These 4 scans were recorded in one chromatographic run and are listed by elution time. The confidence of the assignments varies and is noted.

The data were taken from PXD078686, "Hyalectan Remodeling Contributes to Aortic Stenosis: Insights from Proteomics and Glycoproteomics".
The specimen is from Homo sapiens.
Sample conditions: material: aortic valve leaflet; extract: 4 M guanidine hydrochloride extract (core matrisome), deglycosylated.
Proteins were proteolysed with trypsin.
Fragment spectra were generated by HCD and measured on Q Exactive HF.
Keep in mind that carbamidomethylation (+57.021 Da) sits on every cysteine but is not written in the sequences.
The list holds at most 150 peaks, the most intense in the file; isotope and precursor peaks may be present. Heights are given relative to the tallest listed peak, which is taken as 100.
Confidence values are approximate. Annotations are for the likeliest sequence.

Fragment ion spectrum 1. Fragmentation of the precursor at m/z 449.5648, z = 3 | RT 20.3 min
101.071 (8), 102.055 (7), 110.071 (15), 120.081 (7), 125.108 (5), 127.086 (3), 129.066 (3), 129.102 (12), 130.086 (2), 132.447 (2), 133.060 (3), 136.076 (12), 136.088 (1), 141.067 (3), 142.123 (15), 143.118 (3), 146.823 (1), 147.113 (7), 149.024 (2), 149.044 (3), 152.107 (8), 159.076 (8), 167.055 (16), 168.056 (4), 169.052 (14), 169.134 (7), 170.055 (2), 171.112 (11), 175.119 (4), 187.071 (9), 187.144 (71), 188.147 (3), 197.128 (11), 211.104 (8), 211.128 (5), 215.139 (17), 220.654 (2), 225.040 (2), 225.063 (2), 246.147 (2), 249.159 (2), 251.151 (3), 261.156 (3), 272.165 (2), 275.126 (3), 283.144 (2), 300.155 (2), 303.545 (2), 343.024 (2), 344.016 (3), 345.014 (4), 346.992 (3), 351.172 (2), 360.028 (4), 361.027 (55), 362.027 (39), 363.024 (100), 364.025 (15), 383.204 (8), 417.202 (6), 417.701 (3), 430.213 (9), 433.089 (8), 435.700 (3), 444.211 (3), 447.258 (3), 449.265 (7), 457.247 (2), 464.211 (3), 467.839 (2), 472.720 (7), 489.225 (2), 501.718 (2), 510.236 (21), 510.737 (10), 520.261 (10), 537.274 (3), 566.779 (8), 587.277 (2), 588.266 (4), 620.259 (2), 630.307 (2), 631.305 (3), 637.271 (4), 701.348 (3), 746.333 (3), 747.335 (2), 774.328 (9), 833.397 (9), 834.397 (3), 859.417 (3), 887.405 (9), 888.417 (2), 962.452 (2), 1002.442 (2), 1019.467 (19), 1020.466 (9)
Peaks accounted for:
187.144,a2
510.236,y10++
1019.467,y10
215.139,b2
110.071,imm(H)
197.128,b2-H2O
510.737,y10++ isotope
520.261,y5
1020.466,y10 isotope
833.397,y8
566.779,y11++
101.071,imm(Q)
383.204,y4
472.720,y9-H2O++
102.055,imm(E)
417.202,y8++
188.147,a2 isotope
834.397,y8 isotope
417.701,y8++ isotope
631.305,y6-NH3
133.060,y2
501.718,y10-NH3++
1002.442,y10-NH3
962.452,y9
300.155,int. IGE
246.147,y3
Candidates, best first:
  LTIGEGQQHHLGG - 99%
Precursor mass error: -1.0 ppm; Matched intensity: 34%; Bond coverage: 8 of 12; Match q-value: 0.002; Organism: Homo sapiens; Measured neutral mass: 1345.673 Da; Specificity: one end was not made by the enzyme; Stretches of unproven order: L1-T2, G6-Q8

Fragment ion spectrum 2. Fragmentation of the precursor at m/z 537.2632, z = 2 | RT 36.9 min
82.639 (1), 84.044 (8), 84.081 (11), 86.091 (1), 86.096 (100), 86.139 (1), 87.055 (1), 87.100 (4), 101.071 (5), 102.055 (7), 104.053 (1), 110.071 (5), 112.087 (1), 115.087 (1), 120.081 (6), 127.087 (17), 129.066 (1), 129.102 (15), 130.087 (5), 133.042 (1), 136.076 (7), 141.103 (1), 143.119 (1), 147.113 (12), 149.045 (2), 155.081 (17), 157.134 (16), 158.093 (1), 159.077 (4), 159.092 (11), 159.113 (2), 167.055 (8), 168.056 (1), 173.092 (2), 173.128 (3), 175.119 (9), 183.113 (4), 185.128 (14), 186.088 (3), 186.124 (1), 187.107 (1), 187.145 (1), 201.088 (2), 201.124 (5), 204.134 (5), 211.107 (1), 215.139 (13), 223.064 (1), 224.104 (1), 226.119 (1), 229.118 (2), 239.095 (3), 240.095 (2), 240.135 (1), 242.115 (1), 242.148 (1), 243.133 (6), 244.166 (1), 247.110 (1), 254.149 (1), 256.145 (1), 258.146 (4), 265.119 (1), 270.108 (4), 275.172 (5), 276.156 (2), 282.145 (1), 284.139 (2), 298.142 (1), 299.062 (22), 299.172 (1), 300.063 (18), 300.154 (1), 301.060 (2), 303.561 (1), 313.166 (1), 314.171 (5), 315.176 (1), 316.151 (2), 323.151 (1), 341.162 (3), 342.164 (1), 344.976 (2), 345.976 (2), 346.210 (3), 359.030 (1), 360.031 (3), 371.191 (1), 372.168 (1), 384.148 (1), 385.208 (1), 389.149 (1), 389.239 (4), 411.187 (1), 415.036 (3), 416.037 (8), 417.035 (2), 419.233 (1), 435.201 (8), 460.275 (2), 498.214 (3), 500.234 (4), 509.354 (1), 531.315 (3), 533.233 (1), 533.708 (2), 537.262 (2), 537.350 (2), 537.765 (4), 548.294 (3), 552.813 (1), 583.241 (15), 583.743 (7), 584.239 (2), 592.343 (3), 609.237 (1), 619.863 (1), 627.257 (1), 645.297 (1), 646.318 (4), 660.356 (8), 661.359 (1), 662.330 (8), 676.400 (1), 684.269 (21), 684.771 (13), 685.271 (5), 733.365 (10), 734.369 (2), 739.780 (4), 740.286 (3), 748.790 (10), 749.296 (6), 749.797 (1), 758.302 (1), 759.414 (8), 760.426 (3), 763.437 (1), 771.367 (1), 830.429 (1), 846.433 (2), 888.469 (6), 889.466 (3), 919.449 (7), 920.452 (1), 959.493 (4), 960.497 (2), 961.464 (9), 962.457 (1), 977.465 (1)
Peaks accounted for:
86.096,imm(L/I)
155.081,b2
127.087,a2
129.102,y1-H2O
147.113,y1
84.081,imm(K-NH3)
159.092,imm(W)
733.365,y7
662.330,y6
435.201,y4
919.449,y8
130.087,y1-NH3
275.172,y3
204.134,y2
87.100,imm(L/I) isotope
500.234,y9-NH3++
258.146,y3-NH3
341.162,b3
548.294,y5
734.369,y7 isotope
537.262,precursor++
87.055,imm(N)
187.107,y2-NH3
186.124,y2-H2O
299.172,int. ANI
920.452,y8 isotope
372.168,int. WAN
342.164,b3 isotope
645.297,y6-NH3
133.042,imm(C(cam))
323.151,b3-H2O
313.166,a3
Candidates, best first:
  GPWANICAGK - 99%
Precursor mass error: -0.5 ppm; Matched intensity: 38%; Bond coverage: 8 of 9; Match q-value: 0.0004; Organism: Homo sapiens; Measured neutral mass: 1072.512 Da; Specificity: one end was not made by the enzyme; Stretches of unproven order: G1-P2

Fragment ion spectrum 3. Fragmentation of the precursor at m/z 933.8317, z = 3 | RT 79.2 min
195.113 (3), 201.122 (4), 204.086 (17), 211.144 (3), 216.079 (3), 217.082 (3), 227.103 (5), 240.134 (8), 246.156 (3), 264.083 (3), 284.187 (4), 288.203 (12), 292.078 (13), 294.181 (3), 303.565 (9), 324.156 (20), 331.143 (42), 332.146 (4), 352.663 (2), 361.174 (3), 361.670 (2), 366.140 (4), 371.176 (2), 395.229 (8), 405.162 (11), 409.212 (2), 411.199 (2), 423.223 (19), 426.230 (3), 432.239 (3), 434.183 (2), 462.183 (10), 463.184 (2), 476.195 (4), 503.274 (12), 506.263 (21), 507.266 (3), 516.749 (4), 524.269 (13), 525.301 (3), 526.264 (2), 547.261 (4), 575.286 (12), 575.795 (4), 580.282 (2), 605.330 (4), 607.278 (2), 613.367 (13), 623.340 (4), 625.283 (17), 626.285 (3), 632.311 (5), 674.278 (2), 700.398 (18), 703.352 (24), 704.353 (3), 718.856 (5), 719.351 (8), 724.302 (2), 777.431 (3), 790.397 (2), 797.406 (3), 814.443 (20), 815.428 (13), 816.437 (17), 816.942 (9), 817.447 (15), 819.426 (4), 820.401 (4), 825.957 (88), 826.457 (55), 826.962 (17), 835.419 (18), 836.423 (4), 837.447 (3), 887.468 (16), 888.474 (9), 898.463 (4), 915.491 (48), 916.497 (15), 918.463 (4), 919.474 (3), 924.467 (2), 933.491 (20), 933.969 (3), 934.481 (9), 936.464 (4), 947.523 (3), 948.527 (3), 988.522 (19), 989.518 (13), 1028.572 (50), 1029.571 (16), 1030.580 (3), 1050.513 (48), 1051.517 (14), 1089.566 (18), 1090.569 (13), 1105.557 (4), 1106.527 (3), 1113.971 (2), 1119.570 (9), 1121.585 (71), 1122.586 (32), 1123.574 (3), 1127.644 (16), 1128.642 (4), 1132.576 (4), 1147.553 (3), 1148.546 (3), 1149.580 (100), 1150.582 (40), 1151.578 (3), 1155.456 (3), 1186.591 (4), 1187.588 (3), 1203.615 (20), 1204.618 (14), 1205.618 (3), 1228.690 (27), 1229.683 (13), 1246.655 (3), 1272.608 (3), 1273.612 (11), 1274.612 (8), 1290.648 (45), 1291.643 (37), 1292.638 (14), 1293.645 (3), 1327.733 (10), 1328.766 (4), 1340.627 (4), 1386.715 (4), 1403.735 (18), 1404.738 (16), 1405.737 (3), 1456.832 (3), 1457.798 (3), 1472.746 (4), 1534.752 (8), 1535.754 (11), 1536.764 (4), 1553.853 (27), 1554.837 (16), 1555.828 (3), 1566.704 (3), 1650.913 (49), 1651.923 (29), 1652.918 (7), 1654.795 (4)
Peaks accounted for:
825.957,y15++
826.457,y15++ isotope
1028.572,y9
1650.913,y15
915.491,y8
1651.923,y15 isotope
1228.690,y11
1553.853,y14
324.156,int. PPE
814.443,y7
423.223,int. VPPE
700.398,y6
826.962,y15++ 2nd isotope
1029.571,y9 isotope
1127.644,y10
916.497,y8 isotope
1229.683,y11 isotope
613.367,y5
524.269,int. PPEVT
288.203,y2
719.351,b6
1652.918,y15 2nd isotope
623.340,int. PITN[Deamidated]VP
1128.642,y10 isotope
1132.576,b21-H2O++
898.463,y8-NH3
294.181,int. VPP
777.431,y14++
1030.580,y9 2nd isotope
Candidates, best first:
  RSNYTPITN[Deamidated]VPPEVTVLTNSPVELR isolated at M+2 - 50%
  RSNYTPITNVPPEVTVLTNSPVELR isolated at M+3 - 35%
  other - 15%
A deamidated peptide is hard to tell from a heavier isotope of the unmodified one.
Organism: Homo sapiens; Measured neutral mass: 2798.473 Da (M+2 peak)

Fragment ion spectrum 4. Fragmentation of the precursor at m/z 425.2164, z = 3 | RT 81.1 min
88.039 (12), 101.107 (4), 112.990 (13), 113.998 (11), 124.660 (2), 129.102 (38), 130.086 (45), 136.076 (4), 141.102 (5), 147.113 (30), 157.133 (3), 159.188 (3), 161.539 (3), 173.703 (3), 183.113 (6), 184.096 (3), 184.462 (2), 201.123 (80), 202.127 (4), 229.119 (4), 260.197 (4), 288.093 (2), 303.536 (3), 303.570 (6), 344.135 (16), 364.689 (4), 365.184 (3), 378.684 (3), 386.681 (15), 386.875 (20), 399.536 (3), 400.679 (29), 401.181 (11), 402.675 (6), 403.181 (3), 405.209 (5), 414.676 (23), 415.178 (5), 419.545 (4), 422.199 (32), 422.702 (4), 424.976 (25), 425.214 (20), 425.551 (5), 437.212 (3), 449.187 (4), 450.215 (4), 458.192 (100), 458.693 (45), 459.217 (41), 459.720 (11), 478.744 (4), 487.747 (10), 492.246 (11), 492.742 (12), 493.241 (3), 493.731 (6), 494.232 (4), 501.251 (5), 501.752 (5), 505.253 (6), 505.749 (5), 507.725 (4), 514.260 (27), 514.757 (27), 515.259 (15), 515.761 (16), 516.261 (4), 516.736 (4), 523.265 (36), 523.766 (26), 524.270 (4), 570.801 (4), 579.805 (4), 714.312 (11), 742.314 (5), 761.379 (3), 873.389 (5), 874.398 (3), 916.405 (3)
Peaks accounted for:
201.123,a2
130.086,y1-NH3
129.102,y1-H2O
523.265,y9++
147.113,y1
514.260,y9-H2O++
514.757,y9-H2O++ isotope
523.766,y9++ isotope
386.875,y10+++
425.214,precursor+++
515.761,y9-H2O++ 3rd isotope
515.259,y9-H2O++ 2nd isotope
88.039,a1
487.747,y8++
425.551,precursor+++ isotope
494.232,y4-H2O
202.127,a2 isotope
260.197,y2
229.119,b2
524.270,y9++ 2nd isotope
570.801,y10-H2O++
136.076,imm(Y)
579.805,y10++
101.107,imm(K)
478.744,y8-H2O++
419.545,precursor-NH3+++
378.684,y6-H2O++
Candidates, best first:
  DLATVYVDVLK plus a calcium ion in place of two protons (+37.947 Da), site not determined - 90%
Organism: Homo sapiens; Measured neutral mass: 1272.627 Da